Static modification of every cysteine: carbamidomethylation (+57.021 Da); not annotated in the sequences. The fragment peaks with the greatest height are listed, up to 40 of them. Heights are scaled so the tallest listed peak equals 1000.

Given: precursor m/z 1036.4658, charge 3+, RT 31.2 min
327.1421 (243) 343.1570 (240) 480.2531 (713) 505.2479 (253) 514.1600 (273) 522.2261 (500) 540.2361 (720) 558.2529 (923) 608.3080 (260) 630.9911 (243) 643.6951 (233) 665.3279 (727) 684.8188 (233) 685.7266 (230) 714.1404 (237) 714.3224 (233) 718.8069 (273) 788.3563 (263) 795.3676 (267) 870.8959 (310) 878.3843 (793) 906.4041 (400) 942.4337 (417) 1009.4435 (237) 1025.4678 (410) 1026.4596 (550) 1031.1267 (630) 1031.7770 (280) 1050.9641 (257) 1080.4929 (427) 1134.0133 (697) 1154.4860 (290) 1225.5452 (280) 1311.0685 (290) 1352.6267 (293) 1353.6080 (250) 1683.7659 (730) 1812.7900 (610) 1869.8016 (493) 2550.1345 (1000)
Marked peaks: 480.25 y4+ | 608.31 y6+ | 665.33 y7+ | 1025.47 y11+ | 1154.49 y12+ | 1225.55 y13+ | 878.38 y19++ | 1869.80 y20+ | 1134.01 y25++ | 2550.13 y28+ | 558.25 b7+ | 1009.44 b12+ | 1080.49 b13+ | 1352.63 b16+ | 1683.77 b19+ | 540.24 b7-H2O+
Peptide: GSTGPASPDAPAASANPYAGAAAEGDSTGGAFDAK (confidence 90%)
Modified residues: none
Monoisotopic mass: 3106.3752 Da
Precursor error: +0.1 ppm
Matched intensity: 54%
Organism: Caulobacter vibrioides

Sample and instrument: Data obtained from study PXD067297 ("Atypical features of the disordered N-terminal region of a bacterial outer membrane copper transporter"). Species: Caulobacter vibrioides NA1000. Sample conditions: strain: NA1000; medium: PYE. The proteins underwent trypsin digestion. Tandem mass spectra were obtained on timsTOF Pro.